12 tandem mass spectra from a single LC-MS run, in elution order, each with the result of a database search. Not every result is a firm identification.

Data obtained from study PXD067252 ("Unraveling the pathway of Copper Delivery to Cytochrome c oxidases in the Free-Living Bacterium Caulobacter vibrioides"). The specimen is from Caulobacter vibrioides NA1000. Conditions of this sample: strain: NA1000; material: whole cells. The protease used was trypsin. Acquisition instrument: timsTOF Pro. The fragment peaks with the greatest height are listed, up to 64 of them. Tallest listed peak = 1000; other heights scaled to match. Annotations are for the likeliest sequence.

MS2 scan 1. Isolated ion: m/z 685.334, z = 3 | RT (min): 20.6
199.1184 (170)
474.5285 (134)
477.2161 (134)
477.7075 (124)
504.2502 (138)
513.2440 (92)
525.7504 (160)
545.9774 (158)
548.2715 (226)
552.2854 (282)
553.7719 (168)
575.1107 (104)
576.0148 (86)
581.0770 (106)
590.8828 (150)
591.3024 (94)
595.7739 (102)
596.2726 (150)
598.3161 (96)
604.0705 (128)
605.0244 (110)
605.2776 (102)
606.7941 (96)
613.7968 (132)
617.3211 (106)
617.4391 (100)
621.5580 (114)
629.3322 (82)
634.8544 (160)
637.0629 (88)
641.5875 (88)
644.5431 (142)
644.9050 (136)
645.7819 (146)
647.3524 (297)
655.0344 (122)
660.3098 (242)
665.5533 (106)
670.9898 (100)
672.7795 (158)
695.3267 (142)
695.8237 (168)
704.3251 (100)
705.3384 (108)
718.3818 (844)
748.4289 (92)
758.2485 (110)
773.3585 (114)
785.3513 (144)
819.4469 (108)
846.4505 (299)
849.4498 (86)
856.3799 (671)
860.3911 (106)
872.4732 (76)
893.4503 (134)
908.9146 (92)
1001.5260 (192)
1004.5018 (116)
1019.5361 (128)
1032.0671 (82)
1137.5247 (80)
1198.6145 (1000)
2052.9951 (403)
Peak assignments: {"y6": 548.2715, "y7 +V": 647.3524, "y8 +A": 718.3818, "y9 +Q": 846.4505, "y11 +SA": 1004.5018, "y13 +PP": 1198.6145, "b7": 785.3513, "b8 +A": 856.3799, "b9²⁺ +P": 477.2161, "b10²⁺ +P": 525.7504, "b11 +S": 1137.5247, "b14²⁺ +AQA": 704.3251, "y7-H2O": 629.3322, "y13-NH3²⁺": 591.3024, "b12-H2O²⁺": 595.7739, "b12-NH3²⁺": 596.2726, "b13-NH3²⁺": 660.3098, "b14-H2O²⁺": 695.3267, "b14-NH3²⁺": 695.8237}
Peptide call: TPGREDEAPPSAQAVTTGGGR (0.90)
PTMs: none
Matched intensity: 47%
Measured neutral mass: 2052.980 Da

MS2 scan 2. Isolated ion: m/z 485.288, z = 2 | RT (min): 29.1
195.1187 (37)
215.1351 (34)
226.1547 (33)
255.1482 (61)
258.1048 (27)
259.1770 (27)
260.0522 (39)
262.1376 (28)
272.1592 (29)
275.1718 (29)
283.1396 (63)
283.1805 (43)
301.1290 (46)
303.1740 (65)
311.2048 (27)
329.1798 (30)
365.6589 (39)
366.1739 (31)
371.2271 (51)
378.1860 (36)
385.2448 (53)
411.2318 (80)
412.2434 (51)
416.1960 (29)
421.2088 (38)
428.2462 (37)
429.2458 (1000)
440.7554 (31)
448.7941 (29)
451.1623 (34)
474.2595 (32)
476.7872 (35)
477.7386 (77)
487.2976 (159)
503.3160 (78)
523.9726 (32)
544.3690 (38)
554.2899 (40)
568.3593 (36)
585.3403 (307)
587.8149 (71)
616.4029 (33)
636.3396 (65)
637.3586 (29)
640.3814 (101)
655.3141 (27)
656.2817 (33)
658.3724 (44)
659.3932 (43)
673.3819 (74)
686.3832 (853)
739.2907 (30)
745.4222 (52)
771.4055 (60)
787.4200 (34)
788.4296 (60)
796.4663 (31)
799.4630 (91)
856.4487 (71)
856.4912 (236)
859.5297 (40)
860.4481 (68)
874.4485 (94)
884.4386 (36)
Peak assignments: {"y3 +AGK": 275.1718, "y5 +PG": 429.2458, "y7 +GV": 585.3403, "y8 +T": 686.3832, "y9 +I": 799.4630, "y10 +G": 856.4912, "b4": 385.2448, "int GIT": 272.1592, "int PGAG": 283.1396, "int GITG": 329.1798, "int ITGV": 371.2271}
Peptide call: IGITGVPGAGK (0.99)
PTMs: none
Matched intensity: 52%
Organism: Caulobacter vibrioides
Measured neutral mass: 968.561 Da

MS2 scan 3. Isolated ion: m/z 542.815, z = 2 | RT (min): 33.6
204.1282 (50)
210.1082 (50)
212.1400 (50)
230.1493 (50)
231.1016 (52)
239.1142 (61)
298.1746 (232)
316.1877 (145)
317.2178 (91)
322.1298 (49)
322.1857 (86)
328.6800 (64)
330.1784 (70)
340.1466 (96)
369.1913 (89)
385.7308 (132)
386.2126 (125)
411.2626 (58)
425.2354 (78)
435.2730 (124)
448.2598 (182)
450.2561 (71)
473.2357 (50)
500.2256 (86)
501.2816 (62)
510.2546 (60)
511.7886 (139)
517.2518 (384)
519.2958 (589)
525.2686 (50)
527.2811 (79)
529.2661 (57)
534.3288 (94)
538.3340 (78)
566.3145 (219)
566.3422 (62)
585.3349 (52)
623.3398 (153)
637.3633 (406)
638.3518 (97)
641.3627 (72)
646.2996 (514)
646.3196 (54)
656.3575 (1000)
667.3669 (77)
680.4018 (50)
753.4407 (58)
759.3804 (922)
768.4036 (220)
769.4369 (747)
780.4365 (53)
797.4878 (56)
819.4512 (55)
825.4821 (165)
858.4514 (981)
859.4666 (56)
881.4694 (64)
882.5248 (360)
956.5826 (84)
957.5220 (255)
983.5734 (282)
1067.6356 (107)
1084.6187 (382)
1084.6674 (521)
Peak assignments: {"y3 +LGK": 317.2178, "y4 +M": 448.2598, "y5 +A": 519.2958, "y6 +H": 656.3575, "y6²⁺": 328.6800, "y7 +L": 769.4369, "y8 +I": 882.5248, "y9 +T": 983.5734, "b3 +TTI": 316.1877, "b6 +LHA": 637.3633, "b7 +M": 768.4036, "b3-H2O": 298.1746, "b4-H2O": 411.2626, "parent": 1084.6187, "int LHA": 322.1857, "int HAM": 340.1466, "int ILHA": 435.2730}
Peptide call: TTILHAMLGK (0.99)
PTMs: none
Matched intensity: 43%
Organism: Caulobacter vibrioides
Measured neutral mass: 1083.615 Da

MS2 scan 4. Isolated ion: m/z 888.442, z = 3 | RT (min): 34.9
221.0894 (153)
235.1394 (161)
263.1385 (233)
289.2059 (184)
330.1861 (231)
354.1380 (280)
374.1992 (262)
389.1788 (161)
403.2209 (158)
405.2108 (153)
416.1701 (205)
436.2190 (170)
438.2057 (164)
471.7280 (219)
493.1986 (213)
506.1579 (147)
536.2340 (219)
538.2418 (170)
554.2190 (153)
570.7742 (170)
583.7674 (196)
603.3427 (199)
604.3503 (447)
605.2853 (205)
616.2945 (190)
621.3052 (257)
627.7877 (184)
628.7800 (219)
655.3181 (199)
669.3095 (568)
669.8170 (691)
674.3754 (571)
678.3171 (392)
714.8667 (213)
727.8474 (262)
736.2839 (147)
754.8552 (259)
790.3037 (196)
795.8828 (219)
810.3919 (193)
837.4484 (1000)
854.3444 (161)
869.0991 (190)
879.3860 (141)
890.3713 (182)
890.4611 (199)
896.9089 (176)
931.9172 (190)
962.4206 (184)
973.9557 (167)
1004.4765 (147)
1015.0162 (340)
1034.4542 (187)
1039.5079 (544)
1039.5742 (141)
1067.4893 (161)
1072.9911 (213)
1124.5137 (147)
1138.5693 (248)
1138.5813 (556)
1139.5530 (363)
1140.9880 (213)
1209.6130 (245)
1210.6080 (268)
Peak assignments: {"y5": 603.3427, "y6 +A": 674.3754, "y7 +Y": 837.4484, "y9 +SD": 1039.5079, "y10 +V": 1138.5693, "y11 +A": 1209.6130, "b2 +YV": 263.1385, "b10²⁺": 570.7742, "b11²⁺ +N": 627.7877, "b12²⁺ +T": 678.3171, "b13²⁺ +V": 727.8474, "b12-H2O²⁺": 669.3095, "b14-NH3²⁺": 754.8552, "b20-NH3²⁺": 1072.9911, "a2": 235.1394, "b12-H2O²⁺+i": 669.8170, "y11+i": 1210.6080}
Peptide call: YVGKTYNNEANTVAVSDYATVDLR (0.90)
PTMs: none
Matched intensity: 39%
Organism: Caulobacter vibrioides
Measured neutral mass: 2662.304 Da

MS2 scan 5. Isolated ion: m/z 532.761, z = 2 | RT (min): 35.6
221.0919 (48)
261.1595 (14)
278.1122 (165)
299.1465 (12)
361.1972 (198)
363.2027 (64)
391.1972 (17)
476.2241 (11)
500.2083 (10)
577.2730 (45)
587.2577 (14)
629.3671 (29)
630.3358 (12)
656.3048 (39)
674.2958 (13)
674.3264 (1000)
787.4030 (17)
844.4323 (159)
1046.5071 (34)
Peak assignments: {"y2 +WR": 361.1972, "y3 +D": 476.2241, "y4 +T": 577.2730, "y5 +P": 674.3264, "y6 +L": 787.4030, "y7 +G": 844.4323, "b2 +GY": 221.0919, "b3 +G": 278.1122, "b4 +L": 391.1972, "a4": 363.2027}
Peptide call: GYGLPTDWR (0.99)
PTMs: none
Matched intensity: 91%
Organism: Caulobacter vibrioides
Measured neutral mass: 1063.507 Da

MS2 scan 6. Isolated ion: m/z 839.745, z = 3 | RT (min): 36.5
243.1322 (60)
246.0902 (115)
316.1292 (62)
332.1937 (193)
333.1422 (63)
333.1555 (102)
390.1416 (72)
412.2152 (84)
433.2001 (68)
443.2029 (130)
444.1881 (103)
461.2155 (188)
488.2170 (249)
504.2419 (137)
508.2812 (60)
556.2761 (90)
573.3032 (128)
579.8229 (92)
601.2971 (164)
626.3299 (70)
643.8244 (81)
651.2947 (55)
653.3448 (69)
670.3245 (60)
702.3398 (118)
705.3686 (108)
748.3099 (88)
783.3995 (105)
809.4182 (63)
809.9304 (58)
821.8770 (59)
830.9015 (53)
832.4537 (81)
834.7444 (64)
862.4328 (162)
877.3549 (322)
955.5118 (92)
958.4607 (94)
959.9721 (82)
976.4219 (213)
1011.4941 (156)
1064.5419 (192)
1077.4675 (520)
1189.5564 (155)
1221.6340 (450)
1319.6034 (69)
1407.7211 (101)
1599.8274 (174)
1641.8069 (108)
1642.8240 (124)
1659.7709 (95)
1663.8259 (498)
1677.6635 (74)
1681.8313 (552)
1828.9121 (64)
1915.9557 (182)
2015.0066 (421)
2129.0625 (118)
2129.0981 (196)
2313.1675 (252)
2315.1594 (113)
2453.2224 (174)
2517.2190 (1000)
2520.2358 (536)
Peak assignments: {"y6": 705.3686, "y8 +LH": 955.5118, "y14": 1642.8240, "y15 +W": 1828.9121, "y16 +S": 1915.9557, "y16²⁺": 958.4607, "y17 +V": 2015.0066, "y18²⁺ +I": 1064.5419, "y20 +GQ": 2313.1675, "b4": 390.1416, "parent": 2517.2190}
Peptide call: GM(ox)GQIVSWSIRDESLHC(cam)DGIIK (0.90)
PTMs: oxidation on M2 and carbamidomethylation on C17
Matched intensity: 25%
Organism: Caulobacter vibrioides
Measured neutral mass: 2516.213 Da
Apparently also in the isolation window: GMGLEITVEDEAEER [z=2] - b3 246.0902, b5 488.2170, y4 504.2419, y6 748.3099, y7 877.3549, y8 976.4219, y9 1077.4675, y11 1319.6034

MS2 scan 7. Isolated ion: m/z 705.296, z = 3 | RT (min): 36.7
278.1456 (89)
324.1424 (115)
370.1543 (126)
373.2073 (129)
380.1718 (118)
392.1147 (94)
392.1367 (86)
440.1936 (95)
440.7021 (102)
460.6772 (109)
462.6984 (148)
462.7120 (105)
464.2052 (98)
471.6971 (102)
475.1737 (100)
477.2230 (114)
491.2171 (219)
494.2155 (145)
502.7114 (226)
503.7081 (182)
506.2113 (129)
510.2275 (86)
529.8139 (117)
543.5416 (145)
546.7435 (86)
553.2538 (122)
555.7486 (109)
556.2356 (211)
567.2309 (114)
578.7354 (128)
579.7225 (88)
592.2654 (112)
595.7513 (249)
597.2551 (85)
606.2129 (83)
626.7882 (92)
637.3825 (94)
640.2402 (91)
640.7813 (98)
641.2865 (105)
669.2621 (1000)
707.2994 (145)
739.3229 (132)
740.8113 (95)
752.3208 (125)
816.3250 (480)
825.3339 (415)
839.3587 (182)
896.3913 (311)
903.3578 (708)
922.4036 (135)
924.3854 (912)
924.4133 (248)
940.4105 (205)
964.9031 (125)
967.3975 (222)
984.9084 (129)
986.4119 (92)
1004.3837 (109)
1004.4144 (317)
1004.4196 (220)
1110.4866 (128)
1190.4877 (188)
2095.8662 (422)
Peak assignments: {"y5": 669.2621, "y6 +F": 816.3250, "y7 +S": 903.3578, "y8 +T": 1004.4144, "y8²⁺": 502.7114, "y9 +W": 1190.4877, "y9²⁺": 595.7513, "y16²⁺": 964.9031, "b8": 825.3339, "b9 +V": 924.3854, "b9²⁺": 462.6984, "b10 +W": 1110.4866, "b10²⁺": 555.7486, "y8-CH4SO": 940.4105, "y8-H2O": 986.4119, "b4-H2O": 491.2171, "b10-H2O²⁺": 546.7435, "b11-H2O²⁺": 597.2551, "b12-H2O²⁺": 640.7813, "int DEM(ox)": 392.1147, "b12-H2O²⁺+i": 641.2865}
Peptide call: GQWHGSDGVWTSFDEM(ox)MK (0.50) / GQWHGSDGVWTSFDEMM(ox)K (0.40)
The peaks do not settle the modification site.
Organism: Caulobacter vibrioides
Measured neutral mass: 2112.866 Da

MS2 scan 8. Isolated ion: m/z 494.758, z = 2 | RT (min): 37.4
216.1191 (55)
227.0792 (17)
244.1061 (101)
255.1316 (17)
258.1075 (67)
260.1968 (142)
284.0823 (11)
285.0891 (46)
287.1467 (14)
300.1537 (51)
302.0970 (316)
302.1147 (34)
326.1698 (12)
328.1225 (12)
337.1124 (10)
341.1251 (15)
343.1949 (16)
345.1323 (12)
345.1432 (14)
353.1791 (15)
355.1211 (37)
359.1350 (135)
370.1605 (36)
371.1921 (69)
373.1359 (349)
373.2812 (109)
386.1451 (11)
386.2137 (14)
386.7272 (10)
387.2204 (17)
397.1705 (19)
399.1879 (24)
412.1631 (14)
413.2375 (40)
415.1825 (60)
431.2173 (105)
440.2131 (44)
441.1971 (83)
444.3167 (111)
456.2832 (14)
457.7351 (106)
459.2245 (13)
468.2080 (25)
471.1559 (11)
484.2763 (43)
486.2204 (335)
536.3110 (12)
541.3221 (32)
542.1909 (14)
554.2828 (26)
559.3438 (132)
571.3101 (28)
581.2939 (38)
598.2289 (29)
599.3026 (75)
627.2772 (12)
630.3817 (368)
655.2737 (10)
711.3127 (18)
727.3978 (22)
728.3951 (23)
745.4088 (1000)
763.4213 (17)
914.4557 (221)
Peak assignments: {"y2 +LK": 260.1968, "y3 +L": 373.2812, "y4 +A": 444.3167, "y5 +D": 559.3438, "y6 +A": 630.3817, "y7 +D": 745.4088, "b2 +GW": 244.1061, "b3 +D": 359.1350, "y7-H2O": 727.3978, "y8-NH3": 914.4557, "y8-NH3²⁺": 457.7351, "b3-H2O": 341.1251, "b4-H2O": 412.1631, "b6-H2O": 598.2289, "b7-H2O": 711.3127, "int ADA": 258.1075, "int DAL": 300.1537, "int DAD": 302.0970, "int WD": 302.1147, "int ADAL": 371.1921, "int DADA": 373.1359, "int DALL": 413.2375}
Peptide call: GWDADALLK (0.99)
PTMs: none
Matched intensity: 71%
Organism: Caulobacter vibrioides
Measured neutral mass: 987.501 Da

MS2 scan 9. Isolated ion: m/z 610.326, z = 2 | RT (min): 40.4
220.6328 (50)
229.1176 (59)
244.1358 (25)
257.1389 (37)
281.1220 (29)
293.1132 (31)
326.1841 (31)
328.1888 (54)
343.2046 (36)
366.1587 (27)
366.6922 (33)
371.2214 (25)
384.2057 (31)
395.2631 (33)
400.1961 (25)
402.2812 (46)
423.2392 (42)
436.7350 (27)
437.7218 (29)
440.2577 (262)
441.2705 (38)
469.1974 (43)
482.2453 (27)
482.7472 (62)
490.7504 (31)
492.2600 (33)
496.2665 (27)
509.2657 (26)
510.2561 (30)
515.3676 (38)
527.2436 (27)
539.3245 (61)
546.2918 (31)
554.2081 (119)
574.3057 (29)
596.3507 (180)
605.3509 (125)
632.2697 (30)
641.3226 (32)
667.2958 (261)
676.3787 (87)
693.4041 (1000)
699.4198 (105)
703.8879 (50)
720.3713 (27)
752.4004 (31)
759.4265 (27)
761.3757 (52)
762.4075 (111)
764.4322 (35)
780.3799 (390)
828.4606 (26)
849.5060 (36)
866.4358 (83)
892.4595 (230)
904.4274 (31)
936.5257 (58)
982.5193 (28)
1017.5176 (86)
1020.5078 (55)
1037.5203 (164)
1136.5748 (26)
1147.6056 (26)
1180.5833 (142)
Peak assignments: {"y4": 492.2600, "y5 +L": 605.3509, "y6 +A": 676.3787, "y8 +ES": 892.4595, "y9²⁺ +V": 496.2665, "b2 +DL": 229.1176, "b3 +V": 328.1888, "y7-CH4SO": 699.4198, "y8-CH4SO": 828.4606, "y8-H2O²⁺": 437.7218}
Peptide call: DLVESALAM(ox)VR (0.90)
PTMs: oxidation on M9
Matched intensity: 15%
Organism: Caulobacter vibrioides
Measured neutral mass: 1218.637 Da
Apparently also in the isolation window: HNGGMGLLLSGVPGVPPAR [z=3] - y6 596.3507, b7 667.2958, y7 693.4041, b8 780.3799, y10 936.5257, b11 1037.5203

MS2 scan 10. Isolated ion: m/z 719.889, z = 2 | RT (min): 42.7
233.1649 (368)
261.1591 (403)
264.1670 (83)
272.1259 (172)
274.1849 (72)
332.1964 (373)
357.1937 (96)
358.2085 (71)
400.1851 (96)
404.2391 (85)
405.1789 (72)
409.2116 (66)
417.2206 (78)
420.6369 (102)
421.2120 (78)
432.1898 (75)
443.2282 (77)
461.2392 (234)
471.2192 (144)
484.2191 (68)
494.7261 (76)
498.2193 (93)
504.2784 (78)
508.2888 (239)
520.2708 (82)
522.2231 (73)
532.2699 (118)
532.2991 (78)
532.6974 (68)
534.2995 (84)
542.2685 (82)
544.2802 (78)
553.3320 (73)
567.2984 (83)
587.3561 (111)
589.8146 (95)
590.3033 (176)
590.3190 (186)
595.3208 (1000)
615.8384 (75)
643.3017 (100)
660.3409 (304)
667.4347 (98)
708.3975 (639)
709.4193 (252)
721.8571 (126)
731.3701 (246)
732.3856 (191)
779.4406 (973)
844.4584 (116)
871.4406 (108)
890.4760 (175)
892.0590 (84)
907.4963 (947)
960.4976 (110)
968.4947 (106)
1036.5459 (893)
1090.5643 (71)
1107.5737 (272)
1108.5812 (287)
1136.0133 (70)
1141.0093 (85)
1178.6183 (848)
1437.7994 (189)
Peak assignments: {"y2 +VR": 274.1849, "y4 +SF": 508.2888, "y5 +S": 595.3208, "y6 +I": 708.3975, "y7 +A": 779.4406, "y8 +Q": 907.4963, "y9 +E": 1036.5459, "y10 +A": 1107.5737, "y11 +A": 1178.6183, "y11²⁺": 589.8146, "b2 +FL": 261.1591, "b3 +A": 332.1964, "b5 +AE": 532.2699, "b6 +Q": 660.3409, "b7 +A": 731.3701, "b8 +I": 844.4584, "y8-NH3": 890.4760, "y10-NH3": 1090.5643, "b6-NH3": 643.3017, "a2": 233.1649, "a5": 504.2784, "int AAE": 272.1259, "int AAEQ": 400.1851, "y10+i": 1108.5812}
Peptide call: FLAAEQAISSFVR (0.99)
PTMs: none
Matched intensity: 68%
Organism: Caulobacter vibrioides
Measured neutral mass: 1437.763 Da

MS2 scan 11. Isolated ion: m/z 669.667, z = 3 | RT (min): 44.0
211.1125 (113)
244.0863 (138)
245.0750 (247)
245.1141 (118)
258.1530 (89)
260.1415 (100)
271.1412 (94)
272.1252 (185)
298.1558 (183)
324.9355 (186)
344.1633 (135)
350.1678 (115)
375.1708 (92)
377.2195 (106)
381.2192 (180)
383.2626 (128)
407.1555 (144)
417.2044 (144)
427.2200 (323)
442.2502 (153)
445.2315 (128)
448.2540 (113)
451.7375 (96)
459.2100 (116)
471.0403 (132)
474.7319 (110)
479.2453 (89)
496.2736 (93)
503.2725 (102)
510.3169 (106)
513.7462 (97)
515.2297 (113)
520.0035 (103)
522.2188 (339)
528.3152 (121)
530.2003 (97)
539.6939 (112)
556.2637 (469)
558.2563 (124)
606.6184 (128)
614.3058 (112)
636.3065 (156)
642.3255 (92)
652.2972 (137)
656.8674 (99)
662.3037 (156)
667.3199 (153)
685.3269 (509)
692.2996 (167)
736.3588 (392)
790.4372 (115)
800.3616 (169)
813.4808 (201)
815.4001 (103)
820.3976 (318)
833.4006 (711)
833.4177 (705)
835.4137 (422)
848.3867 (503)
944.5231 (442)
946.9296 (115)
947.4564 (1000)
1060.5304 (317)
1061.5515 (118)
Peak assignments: {"y4": 522.2188, "y7 +PTL": 833.4006, "y7²⁺": 417.2044, "b7": 685.3269, "b8 +Y": 848.3867, "b9 +V": 947.4564, "b10 +L": 1060.5304, "y2-H2O": 260.1415, "b7-H2O": 667.3199, "a8": 820.3976, "int DGAY": 407.1555}
Peptide call: VGWVDGAYVLNPTLDEMK (0.90)
PTMs: none
Matched intensity: 33%
Organism: Caulobacter vibrioides
Measured neutral mass: 2005.979 Da

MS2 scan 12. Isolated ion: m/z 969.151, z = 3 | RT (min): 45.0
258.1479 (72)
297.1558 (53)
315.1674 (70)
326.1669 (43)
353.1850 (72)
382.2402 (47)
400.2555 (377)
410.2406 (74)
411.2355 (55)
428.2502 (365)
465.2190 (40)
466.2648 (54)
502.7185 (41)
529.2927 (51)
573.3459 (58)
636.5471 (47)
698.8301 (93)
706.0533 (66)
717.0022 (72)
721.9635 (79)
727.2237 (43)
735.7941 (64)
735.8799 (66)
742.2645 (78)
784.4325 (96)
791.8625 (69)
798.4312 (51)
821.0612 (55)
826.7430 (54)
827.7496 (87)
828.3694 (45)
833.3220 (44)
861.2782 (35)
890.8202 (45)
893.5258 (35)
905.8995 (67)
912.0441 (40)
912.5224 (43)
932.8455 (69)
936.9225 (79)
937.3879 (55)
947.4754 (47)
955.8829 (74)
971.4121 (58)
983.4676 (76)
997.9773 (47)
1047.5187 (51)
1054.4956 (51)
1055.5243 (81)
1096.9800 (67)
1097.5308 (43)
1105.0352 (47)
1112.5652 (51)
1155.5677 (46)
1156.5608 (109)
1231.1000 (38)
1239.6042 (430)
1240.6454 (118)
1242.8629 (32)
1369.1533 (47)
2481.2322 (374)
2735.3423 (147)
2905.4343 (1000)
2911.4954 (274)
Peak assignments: {"y13²⁺": 698.8301, "y15²⁺ +AD": 791.8625, "y19²⁺": 997.9773, "y20²⁺ +I": 1054.4956, "y21²⁺ +T": 1105.0352, "y22²⁺ +T": 1155.5677, "y24²⁺ +PA": 1239.6042, "y27 +SGL": 2735.3423, "b3 +GLS": 258.1479, "b4 +G": 315.1674, "b5 +L": 428.2502, "b9": 798.4312, "y24-NH3²⁺": 1231.1000, "b4-H2O": 297.1558, "b5-H2O": 410.2406, "b10-H2O": 893.5258, "a5": 400.2555, "parent": 2905.4343}
Peptide call: GLSGLPATTIADIIADHEAHFSDAQAAGR (0.90)
PTMs: none
Matched intensity: 48%
Organism: Caulobacter vibrioides
Measured neutral mass: 2904.431 Da